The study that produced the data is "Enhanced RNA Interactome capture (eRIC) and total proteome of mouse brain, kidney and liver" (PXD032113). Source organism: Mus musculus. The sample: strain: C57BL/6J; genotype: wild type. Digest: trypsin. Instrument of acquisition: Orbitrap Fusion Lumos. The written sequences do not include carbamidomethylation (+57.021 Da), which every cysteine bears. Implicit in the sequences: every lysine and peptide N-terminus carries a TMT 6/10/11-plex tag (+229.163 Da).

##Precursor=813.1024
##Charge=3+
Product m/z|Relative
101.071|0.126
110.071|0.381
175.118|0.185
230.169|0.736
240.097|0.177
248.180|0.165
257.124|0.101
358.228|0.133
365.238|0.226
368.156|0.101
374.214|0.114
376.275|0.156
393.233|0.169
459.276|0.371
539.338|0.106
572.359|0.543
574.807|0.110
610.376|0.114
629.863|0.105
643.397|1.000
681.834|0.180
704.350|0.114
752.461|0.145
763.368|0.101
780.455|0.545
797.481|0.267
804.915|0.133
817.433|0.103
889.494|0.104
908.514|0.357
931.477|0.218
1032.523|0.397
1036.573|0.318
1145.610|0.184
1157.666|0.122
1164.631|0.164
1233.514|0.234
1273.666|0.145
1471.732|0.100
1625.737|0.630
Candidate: QTIAHQQQQLTNLQMAAQR
Posterior probability: 0.99
Modified residues: only the fixed ones; Precursor mass error: -0.2 ppm; Species: Mus musculus; Precursor neutral mass: 2436.285 Da
Peak annotations: y1+ 175.12; y3+ 374.21; y6+ 704.35; y7+ 817.43; y8+ 931.48; y9+ 1032.52; y10+ 1145.61; y11+ 1273.67; b1+ 358.23; b2+ 459.28; b3+ 572.36; b4+ 643.40; b5+ 780.46; b6+ 908.51; b7+ 1036.57; b8+ 1164.63; a5+ 752.46; int QQ 257.12; immonium Q 101.07; immonium H 110.07; cleaved tag 230.17